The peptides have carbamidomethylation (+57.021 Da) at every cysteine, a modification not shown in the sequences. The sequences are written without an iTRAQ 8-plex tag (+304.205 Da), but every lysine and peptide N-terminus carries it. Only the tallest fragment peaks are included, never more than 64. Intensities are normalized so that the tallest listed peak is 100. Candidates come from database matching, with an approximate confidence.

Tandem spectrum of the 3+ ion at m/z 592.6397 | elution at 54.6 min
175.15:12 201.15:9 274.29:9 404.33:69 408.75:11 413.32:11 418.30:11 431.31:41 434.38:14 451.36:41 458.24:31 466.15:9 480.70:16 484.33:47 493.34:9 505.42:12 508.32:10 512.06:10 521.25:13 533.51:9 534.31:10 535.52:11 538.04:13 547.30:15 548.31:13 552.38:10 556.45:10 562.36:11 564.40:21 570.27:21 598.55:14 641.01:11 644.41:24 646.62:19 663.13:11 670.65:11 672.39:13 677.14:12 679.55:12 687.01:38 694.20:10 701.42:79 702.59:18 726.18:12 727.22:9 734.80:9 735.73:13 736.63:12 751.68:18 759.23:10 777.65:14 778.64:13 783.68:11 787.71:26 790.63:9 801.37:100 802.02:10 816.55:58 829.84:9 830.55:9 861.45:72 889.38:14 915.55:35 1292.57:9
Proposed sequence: VPADEVCGCPLVR
Confidence: firm, 99%
Monoisotopic mass: 1774.9013 Da; Error: -2.3 ppm; Bond coverage: 8 of 12; Protein: CXXC-type zinc finger protein 1 (Cxxc1, F7EKZ5); Residues: 566-578; Measured neutral mass: 1774.897 Da; Order not shown by the fragments: P2-E5, P10-L11
Assignments:
- 801.37: b12^2
- 701.42: y6
- 861.45: y7
- 404.33: b1
- 816.55: b5
- 484.33: y4
- 431.31: y7^2
- 687.01: y12^2
- 915.55: b6
- 458.24: b6^2
- 644.41: y5
- 702.59: y6+i
- 480.70: y8^2
- 175.15: y1
- 274.29: y2
- 1292.57: b9

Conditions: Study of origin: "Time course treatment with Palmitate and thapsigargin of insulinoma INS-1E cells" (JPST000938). In terms of species, the sample is from Rattus rattus. Sample details: material: INS-1E insulinoma cells; strain: INS-1E. The digestion used trypsin. MS/MS on LTQ Orbitrap Velos, fragmentation by CID. Expect fragment mass errors of up to 0.5 m/z.